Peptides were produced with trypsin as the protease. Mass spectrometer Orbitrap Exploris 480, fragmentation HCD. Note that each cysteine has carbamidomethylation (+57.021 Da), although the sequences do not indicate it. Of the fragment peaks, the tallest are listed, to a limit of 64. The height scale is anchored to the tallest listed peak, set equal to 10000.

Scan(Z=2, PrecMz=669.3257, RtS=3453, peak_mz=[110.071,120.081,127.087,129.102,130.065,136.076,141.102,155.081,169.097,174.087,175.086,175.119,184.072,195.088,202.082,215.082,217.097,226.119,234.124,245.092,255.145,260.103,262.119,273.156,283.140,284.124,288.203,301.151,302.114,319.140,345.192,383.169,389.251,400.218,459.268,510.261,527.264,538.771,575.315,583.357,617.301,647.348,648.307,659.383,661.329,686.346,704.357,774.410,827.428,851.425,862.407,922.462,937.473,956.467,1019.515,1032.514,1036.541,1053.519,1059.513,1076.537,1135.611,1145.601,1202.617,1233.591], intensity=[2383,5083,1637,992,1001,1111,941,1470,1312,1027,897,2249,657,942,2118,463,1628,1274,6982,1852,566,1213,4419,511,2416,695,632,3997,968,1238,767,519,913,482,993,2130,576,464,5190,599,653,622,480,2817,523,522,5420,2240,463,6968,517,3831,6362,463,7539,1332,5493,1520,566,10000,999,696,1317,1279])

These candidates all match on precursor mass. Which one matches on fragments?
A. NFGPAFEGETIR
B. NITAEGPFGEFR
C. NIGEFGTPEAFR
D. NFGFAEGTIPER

Option A, NFGPAFEGETIR. Ion types: b and y; matched: 13 for A, 2 for B, 3 for C and 7 for D.

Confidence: secure
Ions assigned:
- 120.081: Imm-F
- 127.087: int(GP-CO)
- 141.102: int(PA-CO)
- 155.081: int(GP)
- 169.097: int(PA)
- 175.119: y1
- 226.119: int(GPA)
- 234.124: a2
- 245.092: b2-NH3
- 262.119: b2
- 288.203: y2
- 302.114: b3-NH3
- 319.140: b3
- 389.251: y3
- 510.261: y9 2+
- 538.771: y10 2+
- 575.315: y5
- 686.346: y6-H2O
- 704.357: y6
- 851.425: y7
- 922.462: y8
- 1019.515: y9
- 1059.513: y10-NH3
- 1076.537: y10